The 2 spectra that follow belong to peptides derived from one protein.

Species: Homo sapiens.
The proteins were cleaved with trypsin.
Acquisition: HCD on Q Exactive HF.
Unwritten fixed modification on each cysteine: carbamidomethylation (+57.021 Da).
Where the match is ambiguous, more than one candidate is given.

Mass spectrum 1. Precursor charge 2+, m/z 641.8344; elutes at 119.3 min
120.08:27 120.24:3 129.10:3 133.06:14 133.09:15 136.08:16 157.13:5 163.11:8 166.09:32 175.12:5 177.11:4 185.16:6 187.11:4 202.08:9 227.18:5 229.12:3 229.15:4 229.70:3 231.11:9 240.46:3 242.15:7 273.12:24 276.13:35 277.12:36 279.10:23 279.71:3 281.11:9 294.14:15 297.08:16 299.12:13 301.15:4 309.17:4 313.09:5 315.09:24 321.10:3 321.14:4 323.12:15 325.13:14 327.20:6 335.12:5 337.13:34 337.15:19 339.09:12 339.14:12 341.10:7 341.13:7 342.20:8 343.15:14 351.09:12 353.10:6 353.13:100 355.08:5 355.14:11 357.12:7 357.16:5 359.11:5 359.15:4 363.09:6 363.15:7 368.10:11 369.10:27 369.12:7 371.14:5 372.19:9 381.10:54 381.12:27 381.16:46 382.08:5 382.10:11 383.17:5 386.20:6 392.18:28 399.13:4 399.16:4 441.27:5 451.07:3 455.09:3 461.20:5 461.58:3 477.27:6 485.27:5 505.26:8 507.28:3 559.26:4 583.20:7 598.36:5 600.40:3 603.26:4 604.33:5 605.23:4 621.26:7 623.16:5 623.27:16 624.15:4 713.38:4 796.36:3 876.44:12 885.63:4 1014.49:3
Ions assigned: 166.09 [y1 +F] | 294.14 [y2 +Q] | 279.10 [b2 +YD] | 392.18 [b3 +L] | 505.26 [b4 +L] | 604.33 [b5 +V] | 876.44 [b8 +SNA] | 276.13 [y2-H2O] | 277.12 [y2-NH3] | 477.27 [a4] | 120.08 [imm. F] | 136.08 [imm. Y]
Proposed peptide: YDLLVSNAIQF
Reliability: very high

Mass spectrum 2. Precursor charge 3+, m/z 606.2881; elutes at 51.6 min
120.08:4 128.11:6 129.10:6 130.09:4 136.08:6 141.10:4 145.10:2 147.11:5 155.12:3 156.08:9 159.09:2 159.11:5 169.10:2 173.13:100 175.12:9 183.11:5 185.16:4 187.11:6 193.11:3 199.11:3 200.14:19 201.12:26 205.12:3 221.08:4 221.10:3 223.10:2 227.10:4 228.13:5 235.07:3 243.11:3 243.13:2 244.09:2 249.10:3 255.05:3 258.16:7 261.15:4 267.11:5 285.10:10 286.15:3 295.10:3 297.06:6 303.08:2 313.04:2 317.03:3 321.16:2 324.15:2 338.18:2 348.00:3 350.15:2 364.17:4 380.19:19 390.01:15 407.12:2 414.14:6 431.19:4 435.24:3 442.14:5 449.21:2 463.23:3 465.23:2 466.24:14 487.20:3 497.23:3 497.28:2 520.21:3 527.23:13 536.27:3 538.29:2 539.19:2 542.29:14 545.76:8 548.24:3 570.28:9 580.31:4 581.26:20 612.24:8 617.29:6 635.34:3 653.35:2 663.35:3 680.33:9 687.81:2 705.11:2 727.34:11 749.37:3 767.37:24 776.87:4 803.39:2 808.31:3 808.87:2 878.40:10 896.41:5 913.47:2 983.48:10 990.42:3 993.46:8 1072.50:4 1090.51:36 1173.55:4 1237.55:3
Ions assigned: 175.12 [y1 +R] | 338.18 [y2 +Y] | 466.24 [y3 +Q] | 581.26 [y4 +D] | 680.33 [y5 +V] | 767.37 [y6 +S] | 896.41 [y7 +E] | 993.46 [y8 +P] | 497.23 [y8^2] | 1090.51 [y9 +P] | 545.76 [y9^2] | 1237.55 [y10 +M[Oxidation]] | 687.81 [y11^2 +H] | 808.87 [y13^2 +IE] | 201.12 [b2 +SI] | 580.31 [b5 +IEH] | 727.34 [b6 +M[Oxidation]] | 364.17 [b6^2] | 321.16 [y2-NH3] | 449.21 [y3-NH3] | 878.40 [y7-H2O] | 1072.50 [y9-H2O] | 1173.55 [y10-CH4SO] | 776.87 [y13-CH4SO^2] | 183.11 [b2-H2O] | 663.35 [b6-CH4SO] | 173.13 [a2] | 159.11 [internal SV-CO] | 169.10 [internal SV-H2O] | 187.11 [internal SV] | 199.11 [internal PE-CO] | 227.10 [internal PE] | 243.13 [internal IE] | 244.09 [internal DQ] | 249.10 [internal EH-H2O] | 267.11 [internal EH] | 285.10 [internal HM[Oxidation]] | 324.15 [internal PPE] | 380.19 [internal IEH] | 414.14 [internal EHM[Oxidation]] | 527.23 [internal IEHM[Oxidation]] | 136.08 [imm. Y]
Proposed peptide: SIIEHM[Oxidation]PPESVDQYR
Reliability: very high

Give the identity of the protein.
Exportin-2 (CSE1L, P55060).

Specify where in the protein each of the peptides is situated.
YDLLVSNAIQF (310-320), SIIEHMPPESVDQYR (753-767).

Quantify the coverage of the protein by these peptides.
Residue count: 26 covered of 971 total (3%).